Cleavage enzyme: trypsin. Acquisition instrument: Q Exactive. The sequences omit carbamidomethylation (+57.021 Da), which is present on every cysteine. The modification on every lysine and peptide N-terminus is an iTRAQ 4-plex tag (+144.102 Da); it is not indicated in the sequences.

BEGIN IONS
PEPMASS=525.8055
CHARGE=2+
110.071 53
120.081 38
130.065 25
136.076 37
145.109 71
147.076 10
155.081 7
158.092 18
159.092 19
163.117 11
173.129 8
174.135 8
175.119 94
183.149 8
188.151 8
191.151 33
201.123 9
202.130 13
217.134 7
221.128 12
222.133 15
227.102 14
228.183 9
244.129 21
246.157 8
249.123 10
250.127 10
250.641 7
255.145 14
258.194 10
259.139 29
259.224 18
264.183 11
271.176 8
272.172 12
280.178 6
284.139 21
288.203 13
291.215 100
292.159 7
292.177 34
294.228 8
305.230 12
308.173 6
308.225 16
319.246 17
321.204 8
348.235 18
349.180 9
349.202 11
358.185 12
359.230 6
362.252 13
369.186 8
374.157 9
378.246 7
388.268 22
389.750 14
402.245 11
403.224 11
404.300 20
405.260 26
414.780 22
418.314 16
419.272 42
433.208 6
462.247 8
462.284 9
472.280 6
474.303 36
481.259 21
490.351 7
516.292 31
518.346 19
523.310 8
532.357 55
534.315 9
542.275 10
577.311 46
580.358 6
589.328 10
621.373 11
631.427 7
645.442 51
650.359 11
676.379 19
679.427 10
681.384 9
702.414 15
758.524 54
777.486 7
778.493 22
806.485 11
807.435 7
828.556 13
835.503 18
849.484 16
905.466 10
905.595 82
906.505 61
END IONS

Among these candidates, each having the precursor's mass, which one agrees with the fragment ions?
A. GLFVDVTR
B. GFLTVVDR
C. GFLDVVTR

C: GFLDVVTR. The b and y ion matches total 6 for A, 7 for B and 10 for C.

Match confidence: 0.99
Peak identities: 120.081 (Imm-F) | 145.109 (intact tag) | 158.092 (y1-NH3) | 174.135 (a1) | 175.119 (y1) | 202.130 (b1) | 259.139 (y2-NH3) | 321.204 (a2) | 349.202 (b2) | 462.284 (b3) | 474.303 (y4) | 577.311 (b4) | 589.328 (y5) | 676.379 (b5) | 702.414 (y6) | 849.484 (y7)